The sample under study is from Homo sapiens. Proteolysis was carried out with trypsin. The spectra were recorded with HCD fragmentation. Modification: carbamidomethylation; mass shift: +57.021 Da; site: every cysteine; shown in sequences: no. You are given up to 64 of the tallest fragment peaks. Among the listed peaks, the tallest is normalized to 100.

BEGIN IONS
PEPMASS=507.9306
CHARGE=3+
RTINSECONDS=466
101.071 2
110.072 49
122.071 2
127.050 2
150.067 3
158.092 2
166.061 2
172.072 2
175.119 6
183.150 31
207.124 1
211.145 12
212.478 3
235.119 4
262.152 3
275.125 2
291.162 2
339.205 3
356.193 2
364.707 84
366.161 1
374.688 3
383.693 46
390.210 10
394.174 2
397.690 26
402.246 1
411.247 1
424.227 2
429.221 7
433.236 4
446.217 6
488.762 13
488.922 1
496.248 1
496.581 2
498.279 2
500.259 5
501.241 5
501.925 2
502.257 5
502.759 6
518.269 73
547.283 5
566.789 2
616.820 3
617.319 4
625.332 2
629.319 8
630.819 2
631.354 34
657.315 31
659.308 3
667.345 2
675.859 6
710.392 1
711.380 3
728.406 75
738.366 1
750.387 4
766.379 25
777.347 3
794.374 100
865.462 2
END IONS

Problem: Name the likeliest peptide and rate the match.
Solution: GNTRPMHPIQQSR
Estimated confidence: very strong, 99%

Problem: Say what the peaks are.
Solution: imm(Q) 101.071, imm(H) 110.072, y1-NH3 158.092, b2 172.072, y1 175.119, PI-CO internal 183.150, HP-CO internal 207.124, PI internal 211.145, HP internal 235.119, y2 262.152, PIQ internal 339.205, y6-NH3^2+ 356.193, y6^2+ 364.707, PMH internal 366.161, y3 390.210, b7^2+ 397.690, y7-H2O^2+ 424.227, b4 429.221, y7^2+ 433.236, b8^2+ 446.217, y12^3+ 488.922, y4-H2O 500.259, y4-NH3 501.241, parent-H2O^3+ 501.925, parent-NH3^3+ 502.257, b9^2+ 502.759, y4 518.269, y9^2+ 547.283, b10^2+ 566.789, y10-NH3^2+ 616.820, y10^2+ 625.332, a6 629.319, b11^2+ 630.819, y5 631.354, b6 657.315, y11-NH3^2+ 667.345, y11^2+ 675.859, y6-H2O 710.392, y6-NH3 711.380, y6 728.406, a7 766.379, b7-NH3 777.347, b7 794.374, y7 865.462